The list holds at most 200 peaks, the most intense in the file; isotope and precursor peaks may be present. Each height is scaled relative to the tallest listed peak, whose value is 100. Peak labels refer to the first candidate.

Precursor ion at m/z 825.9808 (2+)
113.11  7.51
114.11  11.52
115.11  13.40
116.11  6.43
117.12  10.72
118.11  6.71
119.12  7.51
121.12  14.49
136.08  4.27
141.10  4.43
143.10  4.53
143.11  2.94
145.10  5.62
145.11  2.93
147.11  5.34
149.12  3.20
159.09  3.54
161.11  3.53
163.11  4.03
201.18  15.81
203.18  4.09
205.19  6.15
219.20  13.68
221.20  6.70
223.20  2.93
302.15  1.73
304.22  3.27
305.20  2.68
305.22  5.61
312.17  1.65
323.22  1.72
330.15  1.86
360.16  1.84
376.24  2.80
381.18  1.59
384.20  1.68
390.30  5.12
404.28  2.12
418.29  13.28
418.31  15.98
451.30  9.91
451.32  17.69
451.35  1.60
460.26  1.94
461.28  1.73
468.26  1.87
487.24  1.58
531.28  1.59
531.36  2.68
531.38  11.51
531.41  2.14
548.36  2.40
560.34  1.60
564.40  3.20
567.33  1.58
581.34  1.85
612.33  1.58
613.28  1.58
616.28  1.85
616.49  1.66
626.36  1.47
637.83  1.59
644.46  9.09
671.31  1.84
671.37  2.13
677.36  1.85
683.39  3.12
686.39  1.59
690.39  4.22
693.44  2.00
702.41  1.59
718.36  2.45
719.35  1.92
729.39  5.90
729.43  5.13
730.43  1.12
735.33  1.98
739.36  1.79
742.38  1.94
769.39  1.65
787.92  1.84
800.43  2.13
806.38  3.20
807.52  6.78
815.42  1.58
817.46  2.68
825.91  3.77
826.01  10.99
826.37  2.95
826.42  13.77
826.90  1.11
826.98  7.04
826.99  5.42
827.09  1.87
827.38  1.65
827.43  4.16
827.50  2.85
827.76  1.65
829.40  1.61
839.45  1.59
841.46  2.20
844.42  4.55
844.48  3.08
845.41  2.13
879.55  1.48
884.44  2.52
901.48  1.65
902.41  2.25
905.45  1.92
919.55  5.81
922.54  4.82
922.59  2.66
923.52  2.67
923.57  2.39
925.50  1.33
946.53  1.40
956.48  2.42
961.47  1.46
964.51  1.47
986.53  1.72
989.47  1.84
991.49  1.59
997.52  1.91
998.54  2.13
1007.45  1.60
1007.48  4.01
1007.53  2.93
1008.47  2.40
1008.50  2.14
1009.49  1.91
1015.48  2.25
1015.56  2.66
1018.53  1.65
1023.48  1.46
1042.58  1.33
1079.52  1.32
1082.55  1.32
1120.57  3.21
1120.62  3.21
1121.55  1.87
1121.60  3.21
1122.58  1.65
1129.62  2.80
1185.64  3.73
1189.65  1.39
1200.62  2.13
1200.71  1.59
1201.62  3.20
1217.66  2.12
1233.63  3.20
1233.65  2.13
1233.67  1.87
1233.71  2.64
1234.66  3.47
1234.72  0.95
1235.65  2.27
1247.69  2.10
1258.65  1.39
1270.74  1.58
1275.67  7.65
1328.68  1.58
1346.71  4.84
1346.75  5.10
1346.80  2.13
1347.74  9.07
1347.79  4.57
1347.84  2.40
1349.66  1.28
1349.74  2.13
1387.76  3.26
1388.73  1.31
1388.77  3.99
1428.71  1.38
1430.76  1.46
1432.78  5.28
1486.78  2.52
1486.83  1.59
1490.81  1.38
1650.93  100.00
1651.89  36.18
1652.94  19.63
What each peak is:
m/z 451.32: y1
m/z 729.39: y3
m/z 844.42: y4
m/z 1007.48: y5
m/z 1120.57: y6
m/z 1233.65: y7
m/z 418.29: b1
m/z 531.38: b2
m/z 644.46: b3
m/z 807.52: b4
m/z 922.54: b5
m/z 1200.62: b7
m/z 989.47: y5-H2O
m/z 390.30: a1
m/z 817.46: precursor-NH3++
m/z 1650.93: precursor
m/z 113.11: reporter
m/z 114.11: reporter
m/z 115.11: reporter
m/z 116.11: reporter
m/z 117.12: reporter
m/z 118.11: reporter
m/z 119.12: reporter
m/z 121.12: reporter
Ranking:
1. [+304.2054]-LLLYDYDK[+304.2054], strong
Cleavages seen: 6 of 7
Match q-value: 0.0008
Measured neutral mass: 1649.947 Da
Order taken from the database: Y6-D7

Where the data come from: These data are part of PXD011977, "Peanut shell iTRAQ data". Species: Arachis hypogaea. The sample: run type: fraction series; material: shell; extract: high-pH reversed-phase peptide fraction; itraq channels: mixed treatment conditions. Proteins were proteolysed with trypsin. Acquisition instrument: TripleTOF 5600.